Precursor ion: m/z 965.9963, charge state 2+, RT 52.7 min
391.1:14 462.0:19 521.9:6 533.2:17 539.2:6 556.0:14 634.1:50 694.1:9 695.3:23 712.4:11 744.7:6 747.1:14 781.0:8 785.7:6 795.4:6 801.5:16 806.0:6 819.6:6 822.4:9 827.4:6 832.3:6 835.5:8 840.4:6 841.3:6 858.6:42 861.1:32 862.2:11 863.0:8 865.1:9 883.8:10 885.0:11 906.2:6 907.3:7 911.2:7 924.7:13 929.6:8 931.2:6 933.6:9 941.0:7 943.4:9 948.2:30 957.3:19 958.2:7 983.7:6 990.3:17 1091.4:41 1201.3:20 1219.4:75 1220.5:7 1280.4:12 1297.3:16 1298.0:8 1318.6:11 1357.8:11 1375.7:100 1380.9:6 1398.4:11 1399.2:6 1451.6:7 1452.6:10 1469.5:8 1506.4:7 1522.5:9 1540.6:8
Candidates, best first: {"TINNLGVQTENITAAESR": 0.99}
Chemical formula: C79H135N25O31
Theoretical neutral mass: 1929.9756 Da
Mass error: +1.3 ppm
Share of listed intensity explained: 67%
Cleavages seen: 13 of 17
Peptide ends: one end was not made by the enzyme
Residues whose order the peaks leave open: T1-I2, E16-R18
Peak annotations: 391.1 = y3 +ESR | 462.0 = y4 +A | 533.2 = y5 +A | 634.1 = y6 +T | 747.1 = y7 +I | 861.1 = y8 +N | 990.3 = y9 +E | 1091.4 = y10 +T | 1219.4 = y11 +Q | 1318.6 = y12 +V | 1375.7 = y13 +G | 744.7 = y14++ +L | 858.6 = y16++ +NN | 556.0 = b5 | 712.4 = b7 +GV | 840.4 = b8 +Q | 1297.3 = b12 | 1398.4 = b13 +T | 1469.5 = b14 +A | 1540.6 = b15 +A | 539.2 = b5-NH3 | 694.1 = b7-H2O | 695.3 = b7-NH3 | 822.4 = b8-H2O | 1280.4 = b12-NH3 | 1451.6 = b14-H2O | 1452.6 = b14-NH3 | 1522.5 = b15-H2O | 862.2 = y8 13C | 1220.5 = y11 13C

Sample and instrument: Cleaved with trypsin. Spectra were acquired by CID fragmentation; the instrument was Orbitrap Fusion Lumos. Fragments were measured at unit resolution, so match them within 0.5 m/z.